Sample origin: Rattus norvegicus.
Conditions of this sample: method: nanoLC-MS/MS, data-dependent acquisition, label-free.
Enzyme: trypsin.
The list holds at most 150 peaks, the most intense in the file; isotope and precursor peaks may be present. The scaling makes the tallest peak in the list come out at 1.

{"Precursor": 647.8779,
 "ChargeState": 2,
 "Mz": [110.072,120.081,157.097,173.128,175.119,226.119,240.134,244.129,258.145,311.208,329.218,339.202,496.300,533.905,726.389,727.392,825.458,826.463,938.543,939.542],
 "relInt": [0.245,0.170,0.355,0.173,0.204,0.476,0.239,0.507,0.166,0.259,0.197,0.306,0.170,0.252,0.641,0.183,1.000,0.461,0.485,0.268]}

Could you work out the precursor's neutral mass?
Evaluating 2 × (m/z − 1.00728) gives 1293.741 Da.

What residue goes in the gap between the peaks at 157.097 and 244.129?
The residue mass of serine (S) is 87.032, which matches the gap of 87.032.

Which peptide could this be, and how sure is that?
VGSLIVTELHAR [high]

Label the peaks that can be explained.
mz,ion
175.119,y1 +R
496.300,y4 +LHA
726.389,y6 +TE
825.458,y7 +V
938.543,y8 +I
157.097,b2 +VG
244.129,b3 +S
226.119,b3-H2O
339.202,b4-H2O
240.134,internal-GSL-H2O
258.145,internal-GSL
110.072,immonium H
727.392,y6 13C
826.463,y7 13C
939.542,y8 13C

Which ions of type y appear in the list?
y1, y4, y6, y7 and y8.

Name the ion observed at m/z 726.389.
m/z 726.389 is assigned as y6, that is, the last 6 residues (TELHAR), charge 1+.